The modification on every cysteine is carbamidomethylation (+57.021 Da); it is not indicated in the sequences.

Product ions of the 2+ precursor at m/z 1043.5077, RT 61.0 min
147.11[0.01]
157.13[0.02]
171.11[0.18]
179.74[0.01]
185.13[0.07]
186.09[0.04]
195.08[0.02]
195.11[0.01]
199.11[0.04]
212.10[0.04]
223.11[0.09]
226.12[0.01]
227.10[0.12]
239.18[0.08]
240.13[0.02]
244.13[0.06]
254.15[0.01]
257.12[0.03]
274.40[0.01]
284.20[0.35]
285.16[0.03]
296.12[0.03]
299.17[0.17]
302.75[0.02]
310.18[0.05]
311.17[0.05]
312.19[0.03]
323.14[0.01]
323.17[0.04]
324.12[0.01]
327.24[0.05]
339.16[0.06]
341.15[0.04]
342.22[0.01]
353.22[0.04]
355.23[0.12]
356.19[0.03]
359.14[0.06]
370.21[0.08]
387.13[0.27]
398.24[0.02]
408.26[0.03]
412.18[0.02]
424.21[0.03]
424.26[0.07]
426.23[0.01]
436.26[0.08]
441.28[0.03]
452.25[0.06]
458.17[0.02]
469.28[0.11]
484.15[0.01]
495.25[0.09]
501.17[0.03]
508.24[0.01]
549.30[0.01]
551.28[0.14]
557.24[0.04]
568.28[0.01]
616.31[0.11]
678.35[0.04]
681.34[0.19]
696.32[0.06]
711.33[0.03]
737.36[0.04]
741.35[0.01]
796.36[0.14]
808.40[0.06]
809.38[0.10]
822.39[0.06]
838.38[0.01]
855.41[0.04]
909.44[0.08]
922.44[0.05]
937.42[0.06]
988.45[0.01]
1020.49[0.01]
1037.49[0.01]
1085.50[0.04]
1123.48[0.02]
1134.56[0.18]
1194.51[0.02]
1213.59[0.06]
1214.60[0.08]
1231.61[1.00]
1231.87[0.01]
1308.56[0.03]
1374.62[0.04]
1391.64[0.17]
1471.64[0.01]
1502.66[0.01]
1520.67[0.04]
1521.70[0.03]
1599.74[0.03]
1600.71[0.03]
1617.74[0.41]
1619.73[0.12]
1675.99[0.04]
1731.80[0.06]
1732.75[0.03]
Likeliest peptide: AVLANPECPPQIDWANYK (prob. 99%)
Error: +0.9 ppm
Cleavages seen: 14 of 17
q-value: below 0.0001
Precursor neutral mass: 2085.001 Da
Residues whose order the peaks leave open: A1-V2, P10-Q11, A15-N16
Marked peaks: 147.11 (y1), 157.13 (internal-LA-CO), 171.11 (b2), 185.13 (internal-LA), 186.09 (internal-AN), 195.11 (internal-PP), 199.11 (internal-PE-CO), 212.10 (internal-NP), 226.12 (internal-PQ), 227.10 (internal-PE), 284.20 (b3), 299.17 (internal-LAN), 310.18 (y2), 323.14 (internal-NPE-H2O), 323.17 (internal-PPQ), 327.24 (a4), 341.15 (internal-NPE), 355.23 (b4), 387.13 (internal-PEC), 412.18 (internal-ANPE), 436.26 (internal-PPQI), 441.28 (a5), 452.25 (b5-NH3), 469.28 (b5), 495.25 (y4), 501.17 (internal-NPEC), 549.30 (b6-NH3), 551.28 (internal-PPQID), 616.31 (y10^2), 678.35 (b7-NH3), 681.34 (y5), 696.32 (y11^2), 737.36 (internal-PPQIDW), 796.36 (y6), 809.38 (y13^2), 838.38 (b8-NH3), 855.41 (b8), 909.44 (y7), 1020.49 (y8-NH3), 1134.56 (y9), 1213.59 (y10-H2O), 1214.60 (y10-H2O iso1), 1231.61 (y10), 1374.62 (y11-NH3), 1391.64 (y11), 1520.67 (y12), 1599.74 (y13-H2O), 1600.71 (y13-NH3), 1617.74 (y13)

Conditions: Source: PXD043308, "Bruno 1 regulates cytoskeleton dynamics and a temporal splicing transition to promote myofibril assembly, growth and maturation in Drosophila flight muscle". Origin (species): Drosophila melanogaster. Recorded for this sample: material: flight muscle. Peptides were produced with trypsin as the protease. Tandem mass spectra were obtained on Q Exactive HF by means of HCD fragmentation.